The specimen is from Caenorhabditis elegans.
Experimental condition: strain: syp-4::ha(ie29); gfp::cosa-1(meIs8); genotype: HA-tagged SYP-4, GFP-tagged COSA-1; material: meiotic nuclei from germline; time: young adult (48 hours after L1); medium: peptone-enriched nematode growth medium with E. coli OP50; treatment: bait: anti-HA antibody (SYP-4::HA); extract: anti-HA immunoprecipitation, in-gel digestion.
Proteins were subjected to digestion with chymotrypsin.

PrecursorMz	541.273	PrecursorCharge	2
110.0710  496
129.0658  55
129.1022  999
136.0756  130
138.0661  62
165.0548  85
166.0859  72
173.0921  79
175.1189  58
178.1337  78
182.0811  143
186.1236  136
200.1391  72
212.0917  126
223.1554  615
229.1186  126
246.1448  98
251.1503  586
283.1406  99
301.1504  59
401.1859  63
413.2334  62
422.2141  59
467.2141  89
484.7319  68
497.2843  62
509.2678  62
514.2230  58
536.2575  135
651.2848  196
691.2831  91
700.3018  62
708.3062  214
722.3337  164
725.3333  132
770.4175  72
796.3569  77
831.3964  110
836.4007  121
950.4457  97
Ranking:
1. HLGNNDGKNL | 99%
Theoretical neutral mass: 1080.5312 Da; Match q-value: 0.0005; Protein's organism: Caenorhabditis elegans; Precursor neutral mass: 1080.531 Da; Termini: one end was not made by the enzyme; Residues the ladder does not order: H1-L2, G3-N4
Peak annotations: a2 (223.1554), b2 (251.1503), imm. H (110.0710), b7 (708.3062), b6 (651.2848), int. GK (186.1236), b5 (536.2575), y2-17 (229.1186), b8 (836.4007), y8 (831.3964), y2 (246.1448), b9 (950.4457), b7-17 (691.2831), b9-17^2 (467.2141), int. DGK (301.1504), b4 (422.2141)